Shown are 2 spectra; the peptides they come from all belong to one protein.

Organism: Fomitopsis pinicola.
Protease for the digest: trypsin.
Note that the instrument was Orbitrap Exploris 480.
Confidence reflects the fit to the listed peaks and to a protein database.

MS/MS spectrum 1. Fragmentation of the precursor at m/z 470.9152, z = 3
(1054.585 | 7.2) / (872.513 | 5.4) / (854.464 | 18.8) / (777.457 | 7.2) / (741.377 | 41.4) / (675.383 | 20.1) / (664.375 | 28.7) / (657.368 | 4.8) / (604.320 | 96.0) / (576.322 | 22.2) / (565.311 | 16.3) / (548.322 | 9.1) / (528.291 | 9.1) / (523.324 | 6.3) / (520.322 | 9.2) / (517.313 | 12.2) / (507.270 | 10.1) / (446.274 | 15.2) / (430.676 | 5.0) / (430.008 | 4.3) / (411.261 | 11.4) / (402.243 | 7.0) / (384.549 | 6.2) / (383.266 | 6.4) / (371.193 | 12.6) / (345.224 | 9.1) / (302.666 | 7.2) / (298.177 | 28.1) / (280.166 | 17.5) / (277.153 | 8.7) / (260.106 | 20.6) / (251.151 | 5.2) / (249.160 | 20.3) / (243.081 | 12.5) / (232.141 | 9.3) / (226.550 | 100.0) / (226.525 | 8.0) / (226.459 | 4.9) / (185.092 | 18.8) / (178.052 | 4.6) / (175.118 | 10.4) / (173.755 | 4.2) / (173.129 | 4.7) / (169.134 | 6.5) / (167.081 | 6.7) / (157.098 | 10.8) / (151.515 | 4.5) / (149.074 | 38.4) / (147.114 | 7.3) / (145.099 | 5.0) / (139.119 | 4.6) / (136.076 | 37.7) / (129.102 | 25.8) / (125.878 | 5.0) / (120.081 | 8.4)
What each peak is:
  175.118 y1+
  507.270 y4+
  604.320 y5+
  302.666 y5++
  741.377 y6+
  371.193 y6++
  854.464 y7+
  1054.585 y9+
  576.322 y10++
  384.549 y10+++
  260.106 b2+
  243.081 b2-NH3+
  280.166 internal-PSL-H2O
  298.177 internal-PSL
  411.261 internal-PSLL
  548.322 internal-PSLLH
  120.081 F immonium
Candidate: MQPSLLHPFNAR
Posterior probability: 99%

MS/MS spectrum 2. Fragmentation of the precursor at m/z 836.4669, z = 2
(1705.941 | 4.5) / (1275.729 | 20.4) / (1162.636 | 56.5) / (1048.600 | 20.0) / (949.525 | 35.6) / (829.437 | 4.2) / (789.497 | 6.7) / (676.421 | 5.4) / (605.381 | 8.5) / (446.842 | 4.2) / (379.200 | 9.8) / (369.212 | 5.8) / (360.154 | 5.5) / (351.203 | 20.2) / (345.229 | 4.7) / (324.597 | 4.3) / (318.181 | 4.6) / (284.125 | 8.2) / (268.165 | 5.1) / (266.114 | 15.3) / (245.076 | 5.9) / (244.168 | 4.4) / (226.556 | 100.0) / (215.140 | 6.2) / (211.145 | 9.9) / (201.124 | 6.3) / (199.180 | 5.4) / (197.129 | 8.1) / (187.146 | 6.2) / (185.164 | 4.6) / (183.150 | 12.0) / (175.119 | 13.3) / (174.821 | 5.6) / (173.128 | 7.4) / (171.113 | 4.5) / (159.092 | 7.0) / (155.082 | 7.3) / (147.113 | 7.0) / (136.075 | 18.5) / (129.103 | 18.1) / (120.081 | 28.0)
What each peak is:
  175.119 y1+
  345.229 y3+
  605.381 y5+
  676.421 y6+
  789.497 y7+
  949.525 y8+
  1048.600 y9+
  1162.636 y10+
  1275.729 y11+
  284.125 b3+
  266.114 b3-H2O+
  379.200 b4-H2O+
  155.082 internal-GP
  171.113 internal-LG
  183.150 internal-PL-CO
  211.145 internal-PL
  268.165 internal-GPL
  318.181 internal-FLG
  120.081 F immonium
Candidate: EGPLLNVC[+57.0215]LAFLGLR
Posterior probability: 99%

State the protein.
Argonaute-like protein (FOMPIDRAFT_1023402, S8ECS4, Fomitopsis schrenkii).

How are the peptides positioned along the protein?
MQPSLLHPFNAR (209-220), EGPLLNVCLAFLGLR (266-280).

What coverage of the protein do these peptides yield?
The covered part amounts to 27 of 916 residues (3%).